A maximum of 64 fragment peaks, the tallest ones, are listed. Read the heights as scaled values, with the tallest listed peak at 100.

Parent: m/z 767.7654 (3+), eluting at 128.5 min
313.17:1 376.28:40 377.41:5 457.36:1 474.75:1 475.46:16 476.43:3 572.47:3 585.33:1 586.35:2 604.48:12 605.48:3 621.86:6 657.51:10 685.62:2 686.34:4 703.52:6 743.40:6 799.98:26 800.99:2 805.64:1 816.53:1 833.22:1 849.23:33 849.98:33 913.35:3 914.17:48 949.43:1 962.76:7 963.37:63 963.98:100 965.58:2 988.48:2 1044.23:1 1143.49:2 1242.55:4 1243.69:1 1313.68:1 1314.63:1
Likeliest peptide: [TMT6plex]-MQINAEQVVAGDLVEVK[TMT6plex] (prob. 99%)
PTMs: a TMT 6/10/11-plex tag on the N-terminus and a TMT 6/10/11-plex tag on K17
Molecular formula: C95[13C]8H175N23[15N]2O31S
Monoisotopic mass: 2300.2816 Da
Mass error: -3.1 ppm
Bonds covered: 8 of 16
Taxon: Sparus aurata
Measured neutral mass: 2300.274 Da
What each peak is: 376.28 -> y1 | 377.41 -> y1 isotope | 475.46 -> y2 | 476.43 -> y2 isotope | 572.47 -> b8(2+) | 604.48 -> y3 | 605.48 -> y3 isotope | 621.86 -> b9(2+) | 657.51 -> b10(2+) | 703.52 -> y4 | 743.40 -> b12(2+) | 799.98 -> b13(2+) | 849.23 -> b14(2+) | 914.17 -> b15(2+) | 963.98 -> b16(2+)

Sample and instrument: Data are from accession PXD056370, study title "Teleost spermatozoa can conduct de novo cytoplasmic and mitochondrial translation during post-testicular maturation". In terms of species, the sample is from Sparus aurata. Enzyme used for proteolysis: trypsin. Fragmentation = CID. Fragments were measured at unit resolution, so match them within 0.5 m/z.